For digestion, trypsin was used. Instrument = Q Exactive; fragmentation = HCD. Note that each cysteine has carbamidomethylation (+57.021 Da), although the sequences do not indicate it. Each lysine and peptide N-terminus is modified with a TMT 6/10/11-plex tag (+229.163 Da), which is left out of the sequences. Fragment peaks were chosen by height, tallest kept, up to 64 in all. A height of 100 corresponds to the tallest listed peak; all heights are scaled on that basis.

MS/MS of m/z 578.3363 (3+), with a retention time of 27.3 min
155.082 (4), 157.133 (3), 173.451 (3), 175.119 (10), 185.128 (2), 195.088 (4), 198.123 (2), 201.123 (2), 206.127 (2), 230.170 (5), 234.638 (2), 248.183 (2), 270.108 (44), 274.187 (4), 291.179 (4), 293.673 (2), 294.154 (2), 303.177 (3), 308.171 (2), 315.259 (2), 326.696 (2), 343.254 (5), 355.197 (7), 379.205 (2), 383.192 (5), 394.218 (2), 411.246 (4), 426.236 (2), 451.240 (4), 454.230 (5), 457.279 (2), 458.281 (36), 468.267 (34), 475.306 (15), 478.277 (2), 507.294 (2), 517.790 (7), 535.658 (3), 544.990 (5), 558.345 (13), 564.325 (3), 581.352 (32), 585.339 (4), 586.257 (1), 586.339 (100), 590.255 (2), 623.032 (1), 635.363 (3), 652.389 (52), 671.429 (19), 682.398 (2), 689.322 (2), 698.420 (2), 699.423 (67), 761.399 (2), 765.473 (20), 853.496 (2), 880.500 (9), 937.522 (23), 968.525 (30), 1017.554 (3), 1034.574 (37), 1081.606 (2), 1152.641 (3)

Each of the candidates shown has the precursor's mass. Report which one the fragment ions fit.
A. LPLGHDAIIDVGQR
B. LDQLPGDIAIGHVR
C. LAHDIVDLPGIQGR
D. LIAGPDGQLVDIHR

B.

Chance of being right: 0.99
Ion assignments: {"175.119": "y1", "274.187": "y2", "411.246": "y3", "206.127": "y3(2+)", "468.267": "y4", "234.638": "y4(2+)", "581.352": "y5", "291.179": "y5(2+)", "652.389": "y6", "326.696": "y6(2+)", "765.473": "y7", "880.500": "y8", "937.522": "y9", "1034.574": "y10", "517.790": "y10(2+)", "343.254": "b1", "458.281": "b2", "586.339": "b3", "699.423": "b4", "853.496": "b6", "968.525": "b7", "1081.606": "b8", "1152.641": "b9", "394.218": "y3-NH3", "451.240": "y4-NH3", "564.325": "y5-NH3", "635.363": "y6-NH3", "1017.554": "y10-NH3", "682.398": "b4-NH3", "315.259": "a1", "558.345": "a3", "671.429": "a4", "155.082": "int(PG)", "157.133": "int(IA-CO)", "185.128": "int(IA)", "195.088": "int(GH)", "270.108": "int(PGD)", "294.154": "int(GHV)", "308.171": "int(IGH)", "379.205": "int(AIGH)", "383.192": "int(LPGD)", "454.230": "int(DQLP)", "230.170": "cleaved tag"}